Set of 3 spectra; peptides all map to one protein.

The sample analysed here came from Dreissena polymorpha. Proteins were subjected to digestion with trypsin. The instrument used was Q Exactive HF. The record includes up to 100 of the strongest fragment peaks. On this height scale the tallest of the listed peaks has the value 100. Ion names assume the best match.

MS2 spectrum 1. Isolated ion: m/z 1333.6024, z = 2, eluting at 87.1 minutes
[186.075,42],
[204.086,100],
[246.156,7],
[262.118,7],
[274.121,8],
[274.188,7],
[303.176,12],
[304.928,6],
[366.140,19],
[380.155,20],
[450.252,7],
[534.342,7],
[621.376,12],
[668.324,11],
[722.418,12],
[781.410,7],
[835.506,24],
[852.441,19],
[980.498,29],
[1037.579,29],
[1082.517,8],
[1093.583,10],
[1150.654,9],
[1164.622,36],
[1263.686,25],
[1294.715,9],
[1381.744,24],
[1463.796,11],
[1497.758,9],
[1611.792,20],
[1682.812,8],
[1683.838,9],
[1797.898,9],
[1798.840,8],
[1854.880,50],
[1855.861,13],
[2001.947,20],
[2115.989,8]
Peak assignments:
| m/z | ion |
|---|---|
| 274.188 | y2 |
| 534.342 | y4 |
| 621.376 | y5 |
| 722.418 | y6 |
| 835.506 | y7 |
| 1037.579 | y8 |
| 1150.654 | y9 |
| 1294.715 | y11 |
| 1381.744 | y12 |
| 1611.792 | y14 |
| 1682.812 | y15 |
| 1797.898 | y16 |
| 1854.880 | y17 |
| 2001.947 | y18 |
| 2115.989 | y19 |
Peptide: GDGSFSNFGDADDSGSLW[Oxidation]LTSFIVR
How sure: good

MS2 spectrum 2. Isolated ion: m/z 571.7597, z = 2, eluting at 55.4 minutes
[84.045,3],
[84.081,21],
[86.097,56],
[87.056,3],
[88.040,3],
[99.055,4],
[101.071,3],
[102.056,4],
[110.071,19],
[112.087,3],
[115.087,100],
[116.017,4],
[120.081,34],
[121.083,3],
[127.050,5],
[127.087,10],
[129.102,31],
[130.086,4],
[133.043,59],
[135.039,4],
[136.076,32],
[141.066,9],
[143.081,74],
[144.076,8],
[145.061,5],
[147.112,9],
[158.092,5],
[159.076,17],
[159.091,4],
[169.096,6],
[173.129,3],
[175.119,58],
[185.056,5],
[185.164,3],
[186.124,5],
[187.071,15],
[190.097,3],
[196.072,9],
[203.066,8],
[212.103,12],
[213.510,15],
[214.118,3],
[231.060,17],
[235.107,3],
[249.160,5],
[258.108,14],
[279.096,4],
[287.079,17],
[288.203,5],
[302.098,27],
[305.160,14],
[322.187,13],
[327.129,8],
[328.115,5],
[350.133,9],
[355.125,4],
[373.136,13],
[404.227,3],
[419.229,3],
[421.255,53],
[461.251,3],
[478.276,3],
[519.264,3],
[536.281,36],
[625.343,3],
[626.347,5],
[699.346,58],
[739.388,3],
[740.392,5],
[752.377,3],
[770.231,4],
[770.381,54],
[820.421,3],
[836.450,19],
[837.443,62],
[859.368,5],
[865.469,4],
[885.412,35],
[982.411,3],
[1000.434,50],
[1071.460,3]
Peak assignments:
| m/z | ion |
|---|---|
| 88.040 | imm. D |
| 112.087 | imm. R-NH3 |
| 115.087 | a2 |
| 120.081 | imm. F |
| 121.083 | imm. F iso1 |
| 136.076 | imm. Y |
| 143.081 | b2 |
| 158.092 | y1-NH3 |
| 159.076 | AD-CO internal |
| 175.119 | y1 |
| 187.071 | AD internal |
| 203.066 | DD-CO internal |
| 231.060 | DD internal |
| 235.107 | AY internal |
| 258.108 | b3 |
| 279.096 | YD internal |
| 302.098 | ADD internal |
| 305.160 | y2-NH3 |
| 322.187 | y2 |
| 350.133 | DAY internal |
| 355.125 | b4-H2O |
| 373.136 | b4 |
| 404.227 | y3-NH3 |
| 421.255 | y3 |
| 536.281 | y4 |
| 699.346 | y5 |
| 752.377 | y6-H2O |
| 770.381 | y6 |
| 885.412 | y7 |
| 1000.434 | y8 |
Peptide: AADDAYDVFR
How sure: firm

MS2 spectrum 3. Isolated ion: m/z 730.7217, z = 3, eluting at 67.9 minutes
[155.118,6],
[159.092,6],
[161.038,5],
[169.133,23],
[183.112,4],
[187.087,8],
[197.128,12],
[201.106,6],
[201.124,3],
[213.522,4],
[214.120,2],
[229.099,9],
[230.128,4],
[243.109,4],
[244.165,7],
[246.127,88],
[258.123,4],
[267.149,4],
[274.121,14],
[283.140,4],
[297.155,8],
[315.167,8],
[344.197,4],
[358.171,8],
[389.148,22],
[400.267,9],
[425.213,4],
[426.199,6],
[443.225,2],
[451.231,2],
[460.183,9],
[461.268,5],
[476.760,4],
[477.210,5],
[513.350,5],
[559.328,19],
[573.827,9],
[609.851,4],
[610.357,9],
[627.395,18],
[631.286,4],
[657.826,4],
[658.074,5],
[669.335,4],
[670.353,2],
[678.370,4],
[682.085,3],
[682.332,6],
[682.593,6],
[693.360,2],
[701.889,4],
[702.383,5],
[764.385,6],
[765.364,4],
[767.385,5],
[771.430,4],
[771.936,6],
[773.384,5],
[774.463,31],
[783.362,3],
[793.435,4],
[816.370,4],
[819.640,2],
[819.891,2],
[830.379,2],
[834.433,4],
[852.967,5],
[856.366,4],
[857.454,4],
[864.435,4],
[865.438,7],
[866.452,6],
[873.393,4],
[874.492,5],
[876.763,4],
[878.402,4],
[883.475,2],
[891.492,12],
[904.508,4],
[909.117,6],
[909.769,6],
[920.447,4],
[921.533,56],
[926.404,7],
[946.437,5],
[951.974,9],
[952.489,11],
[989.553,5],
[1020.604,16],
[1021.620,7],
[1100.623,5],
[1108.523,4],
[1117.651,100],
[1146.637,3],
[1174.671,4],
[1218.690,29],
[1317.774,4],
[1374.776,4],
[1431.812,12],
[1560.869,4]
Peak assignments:
| m/z | ion |
|---|---|
| 169.133 | PV-CO internal |
| 183.112 | VT-H2O internal |
| 197.128 | PV internal |
| 201.124 | VT internal |
| 214.120 | GGV internal |
| 243.109 | QGG internal |
| 244.165 | y2 |
| 246.127 | a2 |
| 274.121 | b2 |
| 315.167 | GGVT internal |
| 344.197 | PVF internal |
| 358.171 | DAK[Carbamyl] internal |
| 389.148 | b3 |
| 400.267 | y3 |
| 460.183 | b4 |
| 461.268 | y7^2 |
| 513.350 | y4 |
| 559.328 | y9^2 |
| 609.851 | y10^2 |
| 610.357 | y5-NH3 |
| 627.395 | y5 |
| 631.286 | b5 |
| 771.430 | y14-H2O^2 |
| 771.936 | y14-NH3^2 |
| 773.384 | b14-H2O^2 |
| 774.463 | y6 |
| 816.370 | b7 |
| 856.366 | b8-NH3 |
| 873.393 | b8 |
| 904.508 | y7-NH3 |
| 921.533 | y7 |
| 1020.604 | y8 |
| 1100.623 | y9-NH3 |
| 1117.651 | y9 |
| 1218.690 | y10 |
| 1317.774 | y11 |
| 1374.776 | y12 |
| 1431.812 | y13 |
Peptide: C[Carbamidomethyl]IDAK[Carbamyl]QGGVTPVFFNIRPK
How sure: good

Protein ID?
Uncharacterized protein (DPMN_108715, A0A9D4K9F4).

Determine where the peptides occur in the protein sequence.
AADDAYDVFR (682-691), CIDAKQGGVTPVFFNIRPK (876-894), GDGSFSNFGDADDSGSLWLTSFIVR (1043-1067).

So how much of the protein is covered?
54 of 1146 residues (5%).